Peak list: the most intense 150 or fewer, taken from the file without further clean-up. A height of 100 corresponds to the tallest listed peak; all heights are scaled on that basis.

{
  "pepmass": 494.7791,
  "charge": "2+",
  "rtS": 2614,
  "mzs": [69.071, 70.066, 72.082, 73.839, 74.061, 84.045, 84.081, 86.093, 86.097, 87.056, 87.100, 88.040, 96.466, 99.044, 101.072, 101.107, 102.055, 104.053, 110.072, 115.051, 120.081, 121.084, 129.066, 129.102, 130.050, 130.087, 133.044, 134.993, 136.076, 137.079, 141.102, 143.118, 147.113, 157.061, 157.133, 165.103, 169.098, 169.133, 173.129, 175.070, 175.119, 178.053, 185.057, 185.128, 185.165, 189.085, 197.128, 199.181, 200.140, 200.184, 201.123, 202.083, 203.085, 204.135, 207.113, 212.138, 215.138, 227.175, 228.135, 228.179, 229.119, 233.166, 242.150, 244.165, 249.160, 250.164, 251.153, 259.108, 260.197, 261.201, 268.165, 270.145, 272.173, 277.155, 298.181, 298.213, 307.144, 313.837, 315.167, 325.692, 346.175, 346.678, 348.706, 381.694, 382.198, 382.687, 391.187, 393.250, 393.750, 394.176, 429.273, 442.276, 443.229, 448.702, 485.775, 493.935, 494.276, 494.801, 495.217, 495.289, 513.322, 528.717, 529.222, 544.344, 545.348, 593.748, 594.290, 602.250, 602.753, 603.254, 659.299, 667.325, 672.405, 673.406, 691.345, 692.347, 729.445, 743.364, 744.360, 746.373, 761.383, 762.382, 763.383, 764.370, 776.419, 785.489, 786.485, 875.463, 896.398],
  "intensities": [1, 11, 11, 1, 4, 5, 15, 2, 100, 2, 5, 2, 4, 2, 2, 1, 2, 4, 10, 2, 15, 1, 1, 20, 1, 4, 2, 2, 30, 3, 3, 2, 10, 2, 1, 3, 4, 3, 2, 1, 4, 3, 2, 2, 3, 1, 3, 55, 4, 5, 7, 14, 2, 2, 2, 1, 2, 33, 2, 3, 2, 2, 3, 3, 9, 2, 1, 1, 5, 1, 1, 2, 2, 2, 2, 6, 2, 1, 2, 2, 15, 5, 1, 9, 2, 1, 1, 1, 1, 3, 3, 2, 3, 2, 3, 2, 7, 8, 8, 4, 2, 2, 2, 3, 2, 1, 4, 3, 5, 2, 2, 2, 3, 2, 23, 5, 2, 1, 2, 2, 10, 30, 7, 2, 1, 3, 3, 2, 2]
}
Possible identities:
1) LIAPVTSC[Carbamidomethyl]K 99%
Modified residues: carbamidomethylation on C8 | Elemental formula: C43H77N11O13S | Theoretical neutral mass: 987.5423 Da | Precursor error: +1.4 ppm | Intensity explained: 59% | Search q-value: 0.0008 | Order not fixed by the main ion series: V5-T6
Fragment annotation: 70.066 is imm. P, 72.082 is imm. V, 74.061 is imm. T, 84.081 is imm. K-NH3, 86.097 is imm. L/I, 87.100 is imm. L/I isotope, 101.107 is imm. K, 129.102 is y1-H2O, 130.087 is y1-NH3, 133.044 is imm. C(cam), 141.102 is AP-CO internal, 147.113 is y1, 157.133 is IA-CO internal, 169.098 is AP internal, 169.133 is PV-CO internal, 173.129 is VT-CO internal, 185.128 is IA internal, 189.085 is TS internal, 197.128 is PV internal, 199.181 is a2, 200.184 is a2 isotope, 201.123 is VT internal, 227.175 is b2, 228.179 is b2 isotope, 268.165 is APV internal, 298.213 is b3, 307.144 is y2, 346.175 is y6++, 346.678 is y6++ isotope, 381.694 is y7++, 382.198 is y7++ isotope, 394.176 is y3, 485.775 is precursor-H2O++, 594.290 is y5, 691.345 is y6, 692.347 is y6 isotope, 762.382 is y7, 763.383 is y7 isotope, 875.463 is y8

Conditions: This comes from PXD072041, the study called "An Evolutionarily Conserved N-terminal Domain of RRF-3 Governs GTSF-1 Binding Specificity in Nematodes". Species in the dataset: Caenorhabditis briggsae and Pristionchus pacificus. The sample: material: whole animals (gravid adults); genotype: wild type; treatment: IgG control (rabbit IgG); time: adult; extract: immunoprecipitation. Proteolysis was carried out with trypsin. Peptides were fragmented with HCD and the spectra were recorded on Q Exactive Plus.